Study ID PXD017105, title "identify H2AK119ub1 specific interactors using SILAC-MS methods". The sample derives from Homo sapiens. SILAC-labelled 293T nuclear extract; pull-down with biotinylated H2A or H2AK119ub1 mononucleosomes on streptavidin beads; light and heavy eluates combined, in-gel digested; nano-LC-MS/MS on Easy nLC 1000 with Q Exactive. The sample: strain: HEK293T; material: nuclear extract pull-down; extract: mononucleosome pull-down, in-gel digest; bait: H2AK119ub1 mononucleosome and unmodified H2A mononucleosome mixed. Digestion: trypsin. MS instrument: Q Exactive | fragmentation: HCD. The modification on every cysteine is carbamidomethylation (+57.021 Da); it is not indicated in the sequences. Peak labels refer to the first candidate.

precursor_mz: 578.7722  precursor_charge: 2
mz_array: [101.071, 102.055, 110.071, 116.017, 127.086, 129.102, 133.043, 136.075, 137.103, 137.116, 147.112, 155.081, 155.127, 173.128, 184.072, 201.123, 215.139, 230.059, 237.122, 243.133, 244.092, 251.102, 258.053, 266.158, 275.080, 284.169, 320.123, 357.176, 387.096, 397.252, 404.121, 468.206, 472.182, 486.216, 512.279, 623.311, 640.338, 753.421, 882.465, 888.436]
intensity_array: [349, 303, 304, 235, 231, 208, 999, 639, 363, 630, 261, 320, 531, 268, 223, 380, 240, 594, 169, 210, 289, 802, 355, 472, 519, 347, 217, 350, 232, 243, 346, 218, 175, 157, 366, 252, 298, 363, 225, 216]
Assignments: 101.071 -> immonium Q, 102.055 -> immonium E, 133.043 -> a1, 137.116 -> y1-H2O, 155.127 -> y1, 258.053 -> b2-NH3, 266.158 -> y2-H2O, 275.080 -> b2, 284.169 -> y2, 357.176 -> int(NEL), 387.096 -> b3-NH3, 397.252 -> y3, 404.121 -> b3, 486.216 -> int(ELQD), 512.279 -> y4, 623.311 -> y5-NH3, 640.338 -> y5, 753.421 -> y6, 882.465 -> y7
Proposed peptide: CNELQDIEK(+8)
Est. probability: 0.99
Precursor mass error: -2.0 ppm | Matched intensity: 53% | Backbone bonds with an ion: 7 of 8 | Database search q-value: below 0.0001 | Stretches of unproven order: C1-N2